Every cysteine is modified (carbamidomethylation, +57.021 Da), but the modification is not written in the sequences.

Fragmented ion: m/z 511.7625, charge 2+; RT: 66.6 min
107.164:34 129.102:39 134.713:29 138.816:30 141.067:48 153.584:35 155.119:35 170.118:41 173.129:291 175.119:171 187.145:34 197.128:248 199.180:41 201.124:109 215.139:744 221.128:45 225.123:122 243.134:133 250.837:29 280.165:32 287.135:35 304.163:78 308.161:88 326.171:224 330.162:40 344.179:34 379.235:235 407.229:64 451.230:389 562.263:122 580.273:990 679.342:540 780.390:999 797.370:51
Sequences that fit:
1. ELTVEFER | secure, 99%
PTMs: none | Chemical formula: C45H71N11O16 | Calculated monoisotopic mass: 1021.5080 Da | Share of listed intensity explained: 81% | Taxon: Hypsibius exemplaris | Observed mass: 1021.510 Da | Stretches of unproven order: E1-L2
Annotated peaks:
- 173.129: int. TV-CO
- 175.119: y1
- 201.124: int. TV
- 215.139: a2
- 225.123: b2-H2O
- 243.134: b2
- 287.135: y2-NH3
- 304.163: y2
- 326.171: b3-H2O
- 344.179: b3
- 451.230: y3
- 562.263: y4-H2O
- 580.273: y4
- 679.342: y5
- 780.390: y6

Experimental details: The study's record names Ramazzottius varieornatus and Hypsibius exemplaris. Recorded for this sample: material: storage cells; treatment: starved 48 h. Proteolysis was carried out with trypsin. Acquisition details: instrument Orbitrap Exploris 480, fragmentation HCD.